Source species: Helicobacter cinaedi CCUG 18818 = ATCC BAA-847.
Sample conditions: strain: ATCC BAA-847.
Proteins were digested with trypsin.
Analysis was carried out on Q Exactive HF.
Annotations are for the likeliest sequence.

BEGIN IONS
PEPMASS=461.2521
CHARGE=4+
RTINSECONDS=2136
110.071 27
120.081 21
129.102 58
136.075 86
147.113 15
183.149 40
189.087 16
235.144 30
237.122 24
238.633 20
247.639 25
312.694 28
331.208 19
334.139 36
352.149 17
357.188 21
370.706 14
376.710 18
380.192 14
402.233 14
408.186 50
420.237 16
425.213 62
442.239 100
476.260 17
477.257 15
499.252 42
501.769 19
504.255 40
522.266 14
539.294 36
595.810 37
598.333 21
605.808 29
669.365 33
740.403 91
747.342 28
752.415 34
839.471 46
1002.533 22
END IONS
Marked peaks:
- 442.239: b4
- 740.403: y7
- 136.075: imm. Y
- 425.213: b4-NH3
- 129.102: y1-H2O
- 839.471: y8
- 504.255: b14+++
- 595.810: y11++
- 539.294: b5
- 334.139: internal STY-H2O
- 669.365: y6
- 110.071: imm. H
- 1002.533: y9
- 598.333: y5
- 501.769: y9++
- 352.149: internal STY
- 420.237: y8++
- 189.087: internal ST
- 147.113: y1
- 522.266: b5-NH3
- 370.706: y7++
First choice: KANQPISTYVAAHEGKK
Match probability: 99%
Calculated monoisotopic mass: 1840.9795 Da | Precursor mass error: -0.1 ppm | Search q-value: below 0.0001 | Protein: Phospho-N-acetylmuramoyl-pentapeptide-transferase (mraY, A0AAI8MKL1) | Position in protein: 47-63 | Protein's organism: Helicobacter cinaedi | Stretches of unproven order: K1-Q4, S7-T8, H13-E14, G15-K16
Likely co-fragmented peptide: AREFEGGVNMGHRPGTK [z=4] - b3 357.188, y4 402.233, b7 747.342, y7 752.415